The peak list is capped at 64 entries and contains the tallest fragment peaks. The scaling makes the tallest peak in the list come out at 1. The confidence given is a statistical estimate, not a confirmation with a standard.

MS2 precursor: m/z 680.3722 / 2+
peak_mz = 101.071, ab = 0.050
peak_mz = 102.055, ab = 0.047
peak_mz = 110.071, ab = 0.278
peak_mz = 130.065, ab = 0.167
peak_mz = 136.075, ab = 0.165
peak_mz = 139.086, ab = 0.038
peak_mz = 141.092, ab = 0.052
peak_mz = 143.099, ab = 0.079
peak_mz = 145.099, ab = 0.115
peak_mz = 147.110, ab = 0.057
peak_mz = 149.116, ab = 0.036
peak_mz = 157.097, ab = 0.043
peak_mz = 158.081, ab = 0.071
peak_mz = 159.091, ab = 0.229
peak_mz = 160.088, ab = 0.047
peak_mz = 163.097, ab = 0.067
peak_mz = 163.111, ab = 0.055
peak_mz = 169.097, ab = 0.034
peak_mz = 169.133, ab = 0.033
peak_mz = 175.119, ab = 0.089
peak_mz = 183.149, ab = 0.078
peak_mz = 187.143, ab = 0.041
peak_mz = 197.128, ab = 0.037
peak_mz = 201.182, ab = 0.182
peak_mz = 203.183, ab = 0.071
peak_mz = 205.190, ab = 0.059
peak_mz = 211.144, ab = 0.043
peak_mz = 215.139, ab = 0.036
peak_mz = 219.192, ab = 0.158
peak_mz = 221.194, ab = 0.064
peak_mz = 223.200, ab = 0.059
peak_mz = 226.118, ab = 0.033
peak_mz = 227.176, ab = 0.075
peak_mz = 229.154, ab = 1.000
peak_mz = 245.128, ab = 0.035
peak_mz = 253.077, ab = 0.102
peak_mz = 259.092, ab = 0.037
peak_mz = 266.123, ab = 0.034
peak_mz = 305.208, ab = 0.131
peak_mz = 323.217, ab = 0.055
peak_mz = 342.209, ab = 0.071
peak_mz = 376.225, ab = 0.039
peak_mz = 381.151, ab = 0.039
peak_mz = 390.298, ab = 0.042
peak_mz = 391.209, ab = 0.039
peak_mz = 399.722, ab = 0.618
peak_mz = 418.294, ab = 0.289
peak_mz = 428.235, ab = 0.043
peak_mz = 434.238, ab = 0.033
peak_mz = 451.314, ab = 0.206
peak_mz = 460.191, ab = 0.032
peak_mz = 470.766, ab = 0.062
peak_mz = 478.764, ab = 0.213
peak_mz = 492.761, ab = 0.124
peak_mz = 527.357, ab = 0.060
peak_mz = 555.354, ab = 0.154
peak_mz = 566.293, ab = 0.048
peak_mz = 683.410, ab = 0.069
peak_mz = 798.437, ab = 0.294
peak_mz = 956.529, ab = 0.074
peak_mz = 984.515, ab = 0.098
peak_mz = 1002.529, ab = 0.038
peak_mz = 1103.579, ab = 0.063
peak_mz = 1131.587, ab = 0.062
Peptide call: [iTRAQ8plex]-LHQDWFPL [0.98]
Formula: C59[13C]7H94N15[15N]O15 | Precursor mass error: +0.6 ppm | Bond coverage: 6 of 7 | From protein: ubiquitinyl hydrolase 1 (C7M84_018396, A0A423SHS6) | Protein's organism: Penaeus vannamei | Observed mass: 1358.730 Da | Specificity: one end was not made by the enzyme
Assigned peaks: y2 (229.154) | y3 (376.225) | b1 (418.294) | b2 (555.354) | b3 (683.410) | b4 (798.437) | b4++ (399.722) | b5 (984.515) | b5++ (492.761) | b6 (1131.587) | b6++ (566.293) | y2-H2O (211.144) | b4-NH3++ (391.209) | a1 (390.298) | a2 (527.357) | int FP (245.128) | int HQ (266.123) | int HQD (381.151) | Q immonium (101.071) | H immonium (110.071) | W immonium (159.091) | intact tag (305.208)

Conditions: Sample organism: Penaeus vannamei. Conditions of this sample: material: hepatopancreas; treatment: white spot syndrome virus infection; time: 12 h post infection. Cleaved with trypsin. Recorded on Q Exactive HF.